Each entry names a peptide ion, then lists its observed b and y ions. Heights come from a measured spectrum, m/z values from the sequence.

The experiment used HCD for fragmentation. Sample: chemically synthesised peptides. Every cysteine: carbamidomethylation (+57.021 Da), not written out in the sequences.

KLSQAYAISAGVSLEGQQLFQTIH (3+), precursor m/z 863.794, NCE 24
156.077	78	y1
269.161	14	y2
370.208	70	y3
498.267	45	y4
507.772	6	y8++
528.314	6	b5
545.798	40	b11++
595.332	29	b12++
600.804	14	y10++
638.848	45	b13++
645.336	95	y5
657.346	19	y11++
691.377	18	b6
695.390	6	b14++
700.862	15	y12++
750.396	7	y13++
758.420	46	y6
759.912	33	b15++
762.414	20	b7
778.907	6	y14++
788.422	9	b16++
852.452	23	b17++
875.499	63	b8
886.478	40	y7
916.481	42	b18++
962.531	17	b9
973.023	48	b19++
1014.537	12	y8
1033.568	19	b10
1046.557	8	b20++
1071.558	100	y9
1090.589	37	b11
1110.587	12	b21++
1189.658	38	b12
1200.601	53	y10
1217.652	9	b23++
1276.690	15	b13
1313.685	10	y11
1400.717	13	y12

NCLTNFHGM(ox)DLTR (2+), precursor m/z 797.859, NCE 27
175.119	20	y1
275.081	100	b2
276.167	11	y2
388.165	51	b3
389.251	39	y3
423.200	3	y7++
489.213	24	b4
496.735	2	y8++
504.278	11	y4
553.756	7	y9++
603.255	8	b5
604.280	27	y10++
651.313	10	y5
660.822	41	y11++
708.334	75	y6
740.837	28	y12++
750.324	25	b6
845.393	73	y7
887.383	33	b7
944.404	6	b8
992.462	35	y8
1091.440	4	b9
1106.505	40	y9
1206.467	16	b10
1207.552	58	y10
1319.551	4	b11
1320.636	20	y11
1420.598	4	b12

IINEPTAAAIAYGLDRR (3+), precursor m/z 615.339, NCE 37
166.114	6	y2++
175.119	34	y1
227.175	33	b2
308.680	1	y5++
331.220	63	y2
341.218	14	b3
390.212	1	y6++
425.730	3	y7++
446.247	1	y3
470.261	2	b4
482.272	3	y8++
517.791	6	y9++
553.309	10	y10++
559.331	1	y4
588.828	11	y11++
616.353	3	y5
639.352	13	y12++
687.878	100	y13++
739.398	1	b7
752.399	12	y14++
779.416	3	y6
809.421	51	y15++
810.436	21	b8
850.453	5	y7
865.963	9	y16++
963.537	2	y8
1034.574	3	y9
1105.611	2	y10
1176.648	1	y11
1277.696	1	y12
1374.749	1	y13

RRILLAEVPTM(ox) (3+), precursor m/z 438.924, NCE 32
166.053	35	y1
267.101	7	y2
326.734	2	b5++
362.253	7	b6++
364.154	5	y3
426.774	100	b7++
476.309	42	b8++
524.835	10	b9++
575.359	4	b10++
723.499	3	b6
852.541	11	b7
951.610	3	b8

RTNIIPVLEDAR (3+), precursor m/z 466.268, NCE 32
175.119	5	y1
246.156	36	y2
299.687	3	b5++
302.158	1	y5++
348.214	1	b6++
361.183	6	y3
372.199	33	b3
400.219	9	y7++
485.283	100	b4
490.226	9	y4
598.367	28	b5
603.310	29	y5
702.378	11	y6
794.488	4	b7
799.431	84	y7
912.515	1	y8

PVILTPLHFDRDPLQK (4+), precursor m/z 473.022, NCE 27
147.113	14	y1
197.128	55	b2
275.171	5	y2
310.213	20	b3
378.722	6	y6++
385.868	13	y9+++
423.297	12	b4
436.274	5	b8++
455.914	32	y11+++
468.926	16	b12+++
485.308	43	y4
489.597	22	y12+++
509.769	21	y8++
524.344	16	b5
527.291	6	y13+++
564.986	30	y14+++
578.299	54	y9++
581.658	5	b15+++
634.841	11	y10++
683.367	100	y11++
733.891	92	y12++
790.433	54	y13++
807.954	5	b14++
846.975	5	y14++

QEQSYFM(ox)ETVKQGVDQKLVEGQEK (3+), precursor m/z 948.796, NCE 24
258.108	48	b2
386.167	18	b3
461.235	39	y4
529.796	56	y9++
665.354	27	y12++
793.431	43	y14++
802.430	20	y7
893.489	20	y16++
1031.528	40	y18++
1058.584	20	y9
1105.062	100	y19++
1186.594	41	y20++
1230.110	57	y21++
1294.139	83	y22++
1457.759	20	y13

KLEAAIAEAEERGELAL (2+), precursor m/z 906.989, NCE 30
203.139	5	y2
242.186	21	b2
316.223	2	y3
371.229	28	b3
442.266	27	b4
502.287	1	y5
513.303	54	b5
626.387	54	b6
656.349	6	b12++
658.388	11	y6
684.859	4	b13++
697.424	20	b7
749.381	32	b14++
786.399	1	y15++
787.431	18	y7
805.923	27	b15++
826.467	12	b8
841.441	36	b16++
897.504	7	b9
916.473	16	y8
987.511	36	y9
1026.547	6	b10
1116.553	45	y10
1187.590	100	y11
1300.674	40	y12
1311.690	2	b12
1371.711	22	y13
1442.749	15	y14
1571.791	6	y15

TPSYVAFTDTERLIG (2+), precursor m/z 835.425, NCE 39
199.108	72	b2
286.140	35	b3
449.203	19	b4
458.309	26	y4
688.399	66	y6
803.426	16	y7
904.473	30	y8
1051.542	50	y9
1122.579	100	y10
1221.647	46	y11
1384.711	17	y12
1471.743	22	y13

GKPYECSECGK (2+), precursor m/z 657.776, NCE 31
147.113	1	y1
186.124	20	b2
204.134	4	y2
364.165	3	y3
556.213	2	b9++
565.218	100	y9++
580.240	2	y5
629.266	2	y10++
740.270	8	y6
869.313	12	y7
1032.376	7	y8
1129.429	50	y9

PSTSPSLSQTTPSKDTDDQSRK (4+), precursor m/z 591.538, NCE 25
147.113	3	y1
185.092	16	b2
259.656	8	y4++
286.140	2	b3
317.169	5	y5++
373.172	13	b4
390.246	3	y3
425.207	12	y7++
426.209	14	y11+++
459.892	4	y12+++
493.574	5	y13+++
536.260	13	y14+++
557.257	22	b6
565.271	38	y15+++
590.284	4	y10++
602.966	5	y16+++
638.810	100	y11++
664.327	51	y18+++
670.341	18	b7
689.334	42	y12++
693.338	22	y19+++
727.021	17	y20+++
739.858	75	y13++
757.373	5	b8
803.887	29	y14++
847.403	27	y15++
885.431	4	b9
995.987	4	y18++

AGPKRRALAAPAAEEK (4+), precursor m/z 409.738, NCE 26
129.066	1	b2
147.113	3	y1
203.103	1	y3++
238.621	2	y4++
276.155	7	y2
284.184	1	b8+++
307.863	1	b9+++
322.666	18	y6++
331.542	6	b10+++
333.712	1	b6++
358.185	1	y7++
363.893	6	b11+++
369.230	1	b7++
387.572	1	b12+++
405.198	4	y3
411.251	1	b13+++
425.772	1	b8++
461.291	11	b9++
476.235	19	y4
496.809	100	b10++
503.295	1	y14+++
510.315	1	b5
522.302	1	y15+++
545.336	1	b11++
547.272	11	y5
580.854	11	b12++
616.373	2	b13++
644.325	3	y6
680.894	1	b14++

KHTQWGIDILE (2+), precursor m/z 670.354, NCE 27
148.060	41	y1
261.145	80	y2
266.161	8	b2
367.209	3	b3
374.229	5	y3
426.230	5	b7++
483.743	100	b8++
489.255	3	y4
495.267	6	b4
540.285	88	b9++
596.827	49	b10++
659.361	2	y6
681.347	10	b5
738.368	3	b6
845.440	6	y7
851.452	19	b7
966.479	37	b8
1079.563	68	b9
1192.647	10	b10

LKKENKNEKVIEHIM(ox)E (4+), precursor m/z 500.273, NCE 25
148.060	48	y1
242.186	10	b2
295.096	28	y2
371.235	12	b6++
371.552	17	b9+++
394.186	3	y6++
404.575	33	b10+++
408.180	9	y3
442.270	12	b11+++
443.721	8	y7++
462.575	2	y11+++
485.284	6	b12+++
492.777	5	b8++
499.324	8	b4
500.589	75	y12+++
530.970	77	b13+++
543.603	2	y13+++
545.239	2	y4
556.825	28	b9++
568.665	41	b14+++
586.301	44	y14+++
606.359	9	b10++
617.677	100	b15+++
629.000	36	y15+++
674.281	9	y5
727.422	3	b12++
787.365	12	y6
795.952	23	b13++
886.434	5	y7